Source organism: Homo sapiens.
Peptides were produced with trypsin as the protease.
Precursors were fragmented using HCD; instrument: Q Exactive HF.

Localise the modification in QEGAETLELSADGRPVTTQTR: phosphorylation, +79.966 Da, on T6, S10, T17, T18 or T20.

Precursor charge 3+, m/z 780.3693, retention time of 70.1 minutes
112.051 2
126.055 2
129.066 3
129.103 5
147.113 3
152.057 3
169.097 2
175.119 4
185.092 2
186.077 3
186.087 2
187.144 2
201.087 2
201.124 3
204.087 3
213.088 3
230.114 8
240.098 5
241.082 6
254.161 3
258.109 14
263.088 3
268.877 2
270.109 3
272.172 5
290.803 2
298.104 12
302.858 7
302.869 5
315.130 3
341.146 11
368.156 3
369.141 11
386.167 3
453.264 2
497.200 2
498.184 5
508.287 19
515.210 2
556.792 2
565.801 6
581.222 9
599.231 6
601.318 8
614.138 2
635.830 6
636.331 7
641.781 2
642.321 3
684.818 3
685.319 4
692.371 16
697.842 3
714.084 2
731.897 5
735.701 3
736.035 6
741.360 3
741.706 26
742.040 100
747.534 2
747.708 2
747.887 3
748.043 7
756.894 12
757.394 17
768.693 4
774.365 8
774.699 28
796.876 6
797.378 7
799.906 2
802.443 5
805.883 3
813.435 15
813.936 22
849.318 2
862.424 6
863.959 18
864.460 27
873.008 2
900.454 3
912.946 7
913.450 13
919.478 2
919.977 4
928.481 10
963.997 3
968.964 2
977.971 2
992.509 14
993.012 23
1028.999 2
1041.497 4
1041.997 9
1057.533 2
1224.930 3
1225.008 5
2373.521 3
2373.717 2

The modification sits at S10, so the peptide is QEGAETLELS[+79.9663]ADGRPVTTQTR. Ion evidence (y12++ at 684.818, y14++ at 805.883 and y15++ at 862.424) fits S10, not T6. Checked against y9++ at 508.287, y10++ at 565.801 and y11++ at 601.318: S10 fits, no fit for T17. With the modification on S10 there is a fit to y9++ at 508.287, y10++ at 565.801 and y11++ at 601.318; with it on T18 there is not.

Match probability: 99%
Peaks accounted for: y1+ (175.119), y7+ (802.443), y9++ (508.287), y10++ (565.801), y11++ (601.318), y12++ (684.818), y13++ (741.360), y14++ (805.883), y15++ (862.424), y16++ (912.946), y19++ (1041.497), b2+ (258.109), b3+ (315.130), b4+ (386.167), b5+ (515.210), y10-H2O++ (556.792), y12-H3PO4++ (635.830), y13-H3PO4++ (692.371), y14-H3PO4++ (756.894), y14-H2O++ (796.876), y15-H3PO4++ (813.435), y16-H3PO4++ (863.959), y17-H3PO4++ (928.481), y17-NH3++ (968.964), y18-H3PO4++ (963.997), y19-H3PO4++ (992.509), b2-H2O+ (240.098), b2-NH3+ (241.082), b3-NH3+ (298.104), b4-H2O+ (368.156), b4-NH3+ (369.141), b5-H2O+ (497.200), b5-NH3+ (498.184), b6-NH3+ (599.231), a2+ (230.114), precursor-H3PO4+++ (747.708), precursor-H2O+++ (774.365), precursor-NH3+++ (774.699), int GA (129.066), int AE (201.087), int VT (201.124), int RP (254.161), y12-H3PO4++ M+1 (636.331), y12++ M+1 (685.319), y14-H3PO4++ M+1 (757.394), y14-H2O++ M+1 (797.378), y15-H3PO4++ M+1 (813.936), y16-H3PO4++ M+1 (864.460), y16++ M+1 (913.450), y19-H3PO4++ M+1 (993.012), y19++ M+1 (1041.997)